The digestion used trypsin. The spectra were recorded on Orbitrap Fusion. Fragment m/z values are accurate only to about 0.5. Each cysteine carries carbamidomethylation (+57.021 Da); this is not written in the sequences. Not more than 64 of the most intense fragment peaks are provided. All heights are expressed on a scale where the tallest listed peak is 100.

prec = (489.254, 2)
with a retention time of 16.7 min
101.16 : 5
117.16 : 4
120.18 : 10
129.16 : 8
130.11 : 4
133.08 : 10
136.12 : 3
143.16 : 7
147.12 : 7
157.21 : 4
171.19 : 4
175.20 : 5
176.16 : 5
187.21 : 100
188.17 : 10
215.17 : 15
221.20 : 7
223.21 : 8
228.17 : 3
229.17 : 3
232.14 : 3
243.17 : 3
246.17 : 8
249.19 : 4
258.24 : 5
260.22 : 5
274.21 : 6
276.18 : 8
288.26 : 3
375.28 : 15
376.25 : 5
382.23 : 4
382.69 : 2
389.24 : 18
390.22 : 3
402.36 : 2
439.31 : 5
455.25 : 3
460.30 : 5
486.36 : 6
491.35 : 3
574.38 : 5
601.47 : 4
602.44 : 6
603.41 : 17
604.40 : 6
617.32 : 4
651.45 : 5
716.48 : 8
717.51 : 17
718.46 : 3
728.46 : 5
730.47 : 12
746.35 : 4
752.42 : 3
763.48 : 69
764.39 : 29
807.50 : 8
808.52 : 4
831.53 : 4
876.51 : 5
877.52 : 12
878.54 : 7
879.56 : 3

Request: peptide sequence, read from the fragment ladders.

The precursor's neutral mass is 976.493 Da, given m/z 489.254 and charge 2+.

The y series is read from the C-terminus and starts from water plus a proton (19.018):
y1 147.12: +128.10 = K/Q
y2 276.18: +129.06 = E
y? 603.41: +327.23 = unidentified residues
y? 763.48: +160.07 = C(+57.02)
y? 876.51: +113.03 = L/I
Between the last y ion and the whole peptide (MH+): 100.99 = T

Reading the b ions from the N-terminus, with a proton (1.007) as the start:
b2 215.17: +214.16 = a gap, perhaps D + V, or L/I + T
b? 831.53: +616.36 = unidentified residues
(MH+ - H2O) less the final b ion: 127.96 = K/Q

Combined: TLC<gap 327.23>E(K/Q). These steps give only the mass of each gap. I and L are not distinguished.

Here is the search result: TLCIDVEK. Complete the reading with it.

Gap 327.23 -> IDV (327.179)
Total: 976.490 Da calculated, 976.493 Da from the precursor.

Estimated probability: 99%
What each peak is: 129.16 [y1-H2O] | 147.12 [y1] | 187.21 [a2] | 215.17 [b2] | 258.24 [y2-H2O] | 276.18 [y2] | 375.28 [y3 or b3] | 382.23 [y6(2+)] | 460.30 [a4] | 603.41 [y5] | 604.40 [y5+i] | 763.48 [y6] | 764.39 [y6+i] | 831.53 [b7] | 876.51 [y7]